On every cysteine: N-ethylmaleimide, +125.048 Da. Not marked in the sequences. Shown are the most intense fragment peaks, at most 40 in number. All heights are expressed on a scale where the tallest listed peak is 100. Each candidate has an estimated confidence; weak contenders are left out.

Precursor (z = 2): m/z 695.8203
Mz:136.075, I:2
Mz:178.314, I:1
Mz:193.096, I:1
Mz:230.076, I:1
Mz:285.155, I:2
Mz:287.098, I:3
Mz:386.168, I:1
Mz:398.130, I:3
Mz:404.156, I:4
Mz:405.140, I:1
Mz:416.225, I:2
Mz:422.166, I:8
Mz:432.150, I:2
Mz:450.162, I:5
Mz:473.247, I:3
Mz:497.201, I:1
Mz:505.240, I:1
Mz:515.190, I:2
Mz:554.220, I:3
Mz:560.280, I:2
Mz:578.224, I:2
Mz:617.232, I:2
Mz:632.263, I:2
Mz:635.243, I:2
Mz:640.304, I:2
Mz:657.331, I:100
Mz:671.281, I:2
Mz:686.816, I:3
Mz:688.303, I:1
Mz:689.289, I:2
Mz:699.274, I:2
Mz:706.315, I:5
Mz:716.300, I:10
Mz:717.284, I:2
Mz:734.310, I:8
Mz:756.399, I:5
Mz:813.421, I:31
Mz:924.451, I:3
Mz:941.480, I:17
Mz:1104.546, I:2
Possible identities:
1) GGDGYQGVPSGPSGR: firm, 99%
Modified residues: none
Calculated monoisotopic mass: 1389.6273 Da
Mass error: -0.9 ppm
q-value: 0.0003
Neutral mass: 1389.626 Da
Order not shown by the fragments: G1-D3, P12-R15
What each peak is:
Mz:136.075, I:2, annotation:imm(Y)
Mz:178.314, I:1, annotation:unassigned
Mz:193.096, I:1, annotation:unassigned
Mz:230.076, I:1, annotation:b3
Mz:285.155, I:2, annotation:internal QGV
Mz:287.098, I:3, annotation:b4
Mz:386.168, I:1, annotation:unassigned
Mz:398.130, I:3, annotation:unassigned
Mz:404.156, I:4, annotation:unassigned
Mz:405.140, I:1, annotation:unassigned
Mz:416.225, I:2, annotation:y4
Mz:422.166, I:8, annotation:a5
Mz:432.150, I:2, annotation:b5-H2O
Mz:450.162, I:5, annotation:b5
Mz:473.247, I:3, annotation:y5
Mz:497.201, I:1, annotation:unassigned
Mz:505.240, I:1, annotation:unassigned
Mz:515.190, I:2, annotation:unassigned
Mz:554.220, I:3, annotation:unassigned
Mz:560.280, I:2, annotation:y6
Mz:578.224, I:2, annotation:b6
Mz:617.232, I:2, annotation:b7-H2O
Mz:632.263, I:2, annotation:unassigned
Mz:635.243, I:2, annotation:b7
Mz:640.304, I:2, annotation:y7-NH3
Mz:657.331, I:100, annotation:y7
Mz:671.281, I:2, annotation:unassigned
Mz:686.816, I:3, annotation:prec-H2O++
Mz:688.303, I:1, annotation:unassigned
Mz:689.289, I:2, annotation:unassigned
Mz:699.274, I:2, annotation:unassigned
Mz:706.315, I:5, annotation:a8
Mz:716.300, I:10, annotation:b8-H2O
Mz:717.284, I:2, annotation:b8-NH3
Mz:734.310, I:8, annotation:b8
Mz:756.399, I:5, annotation:y8
Mz:813.421, I:31, annotation:y9
Mz:924.451, I:3, annotation:y10-NH3
Mz:941.480, I:17, annotation:y10
Mz:1104.546, I:2, annotation:y11

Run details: Organisms in this study: Yarrowia lipolytica and Rhodotorula toruloides. Recorded for this sample: strain: IFO0880; material: cells; method: label-free data-dependent acquisition, Orbitrap Fusion Lumos. The protein sample was treated with trypsin for digestion. Which fragmentation method? HCD.